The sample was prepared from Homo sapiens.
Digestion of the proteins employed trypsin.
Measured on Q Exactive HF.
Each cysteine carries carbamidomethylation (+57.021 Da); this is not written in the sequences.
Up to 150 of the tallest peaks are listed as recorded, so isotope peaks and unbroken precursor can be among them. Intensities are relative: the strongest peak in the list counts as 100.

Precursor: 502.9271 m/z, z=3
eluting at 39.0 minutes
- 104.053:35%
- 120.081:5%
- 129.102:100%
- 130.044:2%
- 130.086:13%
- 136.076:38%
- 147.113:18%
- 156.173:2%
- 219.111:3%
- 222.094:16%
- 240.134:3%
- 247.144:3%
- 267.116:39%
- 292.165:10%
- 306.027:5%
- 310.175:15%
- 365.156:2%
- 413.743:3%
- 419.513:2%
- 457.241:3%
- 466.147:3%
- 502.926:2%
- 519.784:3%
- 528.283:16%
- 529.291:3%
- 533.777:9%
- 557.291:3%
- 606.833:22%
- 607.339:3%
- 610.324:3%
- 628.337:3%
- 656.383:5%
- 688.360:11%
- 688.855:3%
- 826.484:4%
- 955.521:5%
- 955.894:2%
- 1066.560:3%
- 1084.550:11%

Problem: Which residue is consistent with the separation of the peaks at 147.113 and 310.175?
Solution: The spacing comes out at 163.062. That corresponds to tyrosine (Y), residue mass 163.063.

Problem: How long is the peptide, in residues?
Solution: 12 amino acid residues.

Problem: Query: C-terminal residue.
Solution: K, lysine.

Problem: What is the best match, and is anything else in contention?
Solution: MYKEEGLKAFYK (confident, 99%)

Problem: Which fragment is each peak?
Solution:
- 147.113: y1
- 310.175: y2
- 457.241: y3
- 528.283: y4
- 656.383: y5
- 826.484: y7
- 413.743: y7^2
- 955.521: y8
- 1084.550: y9
- 606.833: y10^2
- 688.360: y11^2
- 129.102: y1-18
- 130.086: y1-17
- 292.165: y2-18
- 1066.560: y9-18
- 533.777: y9-18^2
- 267.116: a2
- 502.926: precursor^3
- 219.111: AF internal
- 104.053: M immonium
- 120.081: F immonium
- 136.076: Y immonium
- 529.291: y4 M+1
- 607.339: y10^2 M+1
- 688.855: y11^2 M+1